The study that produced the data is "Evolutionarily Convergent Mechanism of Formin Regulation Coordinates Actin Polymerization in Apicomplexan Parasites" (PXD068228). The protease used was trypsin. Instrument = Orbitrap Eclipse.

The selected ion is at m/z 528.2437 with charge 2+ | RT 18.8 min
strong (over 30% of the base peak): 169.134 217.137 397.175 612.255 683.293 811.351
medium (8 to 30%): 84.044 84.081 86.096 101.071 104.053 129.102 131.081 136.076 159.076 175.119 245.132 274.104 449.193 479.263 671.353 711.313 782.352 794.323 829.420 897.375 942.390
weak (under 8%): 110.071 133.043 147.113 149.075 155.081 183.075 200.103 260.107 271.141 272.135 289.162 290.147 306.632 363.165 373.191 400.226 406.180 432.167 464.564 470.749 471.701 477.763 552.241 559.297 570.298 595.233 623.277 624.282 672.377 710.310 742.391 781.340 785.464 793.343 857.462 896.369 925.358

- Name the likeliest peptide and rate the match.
  LMQAYC(+57.02)NR (0.99)

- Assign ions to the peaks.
  84.044 = imm. Q-NH3; 86.096 = imm. L/I; 101.071 = imm. Q; 104.053 = imm. M; 133.043 = imm. C(cam); 136.076 = imm. Y; 175.119 = y1; 200.103 = int. QA; 217.137 = a2; 245.132 = b2; 260.107 = int. MQ; 272.135 = y2-NH3; 289.162 = y2; 306.632 = y4++; 363.165 = int. QAY; 373.191 = b3; 406.180 = y6++; 432.167 = y3-NH3; 449.193 = y3; 471.701 = y7++; 595.233 = y4-NH3; 612.255 = y4; 683.293 = y5; 794.323 = y6-NH3; 811.351 = y6; 925.358 = y7-NH3; 942.390 = y7

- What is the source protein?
  Small ubiquitin family modifier, putative (TGME49_266460, A0A125YUS8), residues 40 to 47.

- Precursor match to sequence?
  From the calculated m/z, 528.2417, an error of +3.8 ppm follows.